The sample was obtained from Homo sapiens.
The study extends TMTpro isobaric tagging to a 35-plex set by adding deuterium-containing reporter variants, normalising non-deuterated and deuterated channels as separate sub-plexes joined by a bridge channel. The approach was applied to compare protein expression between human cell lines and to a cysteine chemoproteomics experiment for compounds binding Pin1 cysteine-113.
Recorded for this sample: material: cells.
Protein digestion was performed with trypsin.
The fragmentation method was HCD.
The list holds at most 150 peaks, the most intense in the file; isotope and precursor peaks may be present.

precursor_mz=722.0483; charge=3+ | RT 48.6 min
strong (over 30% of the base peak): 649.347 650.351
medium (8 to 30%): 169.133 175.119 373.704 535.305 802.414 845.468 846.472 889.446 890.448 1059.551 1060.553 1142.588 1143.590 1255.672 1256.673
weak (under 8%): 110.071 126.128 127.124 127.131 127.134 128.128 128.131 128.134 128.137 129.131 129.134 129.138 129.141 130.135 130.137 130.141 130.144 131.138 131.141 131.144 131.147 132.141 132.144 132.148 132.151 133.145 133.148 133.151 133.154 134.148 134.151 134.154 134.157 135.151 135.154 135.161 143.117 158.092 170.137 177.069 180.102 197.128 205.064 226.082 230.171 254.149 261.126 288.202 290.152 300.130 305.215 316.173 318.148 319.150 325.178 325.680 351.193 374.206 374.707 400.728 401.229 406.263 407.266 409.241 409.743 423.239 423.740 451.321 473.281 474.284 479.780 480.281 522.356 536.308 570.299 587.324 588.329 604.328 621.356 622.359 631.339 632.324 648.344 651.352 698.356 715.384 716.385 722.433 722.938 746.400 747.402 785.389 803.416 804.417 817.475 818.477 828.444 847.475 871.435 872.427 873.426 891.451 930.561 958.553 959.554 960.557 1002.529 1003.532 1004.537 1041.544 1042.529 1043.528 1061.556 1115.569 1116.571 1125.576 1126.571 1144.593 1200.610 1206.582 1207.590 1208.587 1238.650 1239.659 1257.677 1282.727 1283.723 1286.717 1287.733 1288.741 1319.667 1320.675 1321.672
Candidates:
1. (tmtpro)-TENPVIM(ox)GLSSQNGQLR - 0.99
Modified residues: a TMTpro tag on the N-terminus and oxidation on M7
Formula: C84[13C]7H155N25[15N]2O31S
Intensity explained: 84%
Backbone bonds with an ion: 15 of 16
Protein: Probable ATP-dependent RNA helicase DDX6 (DDX6, P26196)
Precursor neutral mass: 2163.123 Da
Order not fixed by the main ion series: G14-Q15
Fragment ions: 175.12 y1; 288.20 y2; 473.28 y4; 587.32 y5; 715.38 y6; 802.41 y7; 889.45 y8; 1002.53 y9; 1059.55 y10; 1206.58 y11; 1319.67 y12; 406.26 b1; 535.31 b2; 649.35 b3; 746.40 b4; 845.47 b5; 958.55 b6; 158.09 y1-NH3; 570.30 y5-NH3; 698.36 y6-NH3; 785.39 y7-NH3; 871.44 y8-H2O; 872.43 y8-NH3; 1041.54 y10-H2O; 1042.53 y10-NH3; 1142.59 y11-CH4SO; 1255.67 y12-CH4SO; 631.34 b3-H2O; 632.32 b3-NH3; 828.44 b5-NH3; 621.36 a3; 817.48 a5; 930.56 a6; 169.13 internal PV-CO; 177.07 internal M(ox)G-CO; 197.13 internal PV; 205.06 internal M(ox)G; 261.13 internal IM(ox); 300.13 internal QNG; 318.15 internal IM(ox)G; 305.22 whole tag; 126.13 tag reporter; 127.12 tag reporter; 127.13 tag reporter; 127.13 tag reporter; 128.13 tag reporter; 128.13 tag reporter; 128.13 tag reporter; 128.14 tag reporter; 129.13 tag reporter; 129.13 tag reporter; 129.14 tag reporter; 129.14 tag reporter; 130.14 tag reporter; 130.14 tag reporter; 130.14 tag reporter; 130.14 tag reporter; 131.14 tag reporter; 131.14 tag reporter; 131.14 tag reporter; 131.15 tag reporter; 132.14 tag reporter; 132.14 tag reporter; 132.15 tag reporter; 132.15 tag reporter; 133.15 tag reporter; 133.15 tag reporter; 133.15 tag reporter; 133.15 tag reporter; 134.15 tag reporter; 134.15 tag reporter; 134.15 tag reporter; 134.16 tag reporter; 135.15 tag reporter; 135.15 tag reporter; 135.16 tag reporter; 170.14 internal PV-CO iso1; 319.15 internal IM(ox)G iso1; 407.27 b1 iso1; 474.28 y4 iso1; 536.31 b2 iso1; 588.33 y5 iso1; 622.36 a3 iso1; 650.35 b3 iso1; 651.35 b3 iso2; 716.39 y6 iso1; 747.40 b4 iso1; 803.42 y7 iso1; 804.42 y7 iso2; 818.48 a5 iso1; 846.47 b5 iso1; 847.48 b5 iso2; 873.43 y8-NH3 iso1; 890.45 y8 iso1; 891.45 y8 iso2; 959.55 b6 iso1; 960.56 b6 iso2; 1003.53 y9 iso1; 1004.54 y9 iso2; 1043.53 y10-NH3 iso1; 1060.55 y10 iso1; 1061.56 y10 iso2; 1143.59 y11-CH4SO iso1; 1144.59 y11-CH4SO iso2; 1207.59 y11 iso1; 1208.59 y11 iso2; 1320.68 y12 iso1; 1321.67 y12 iso2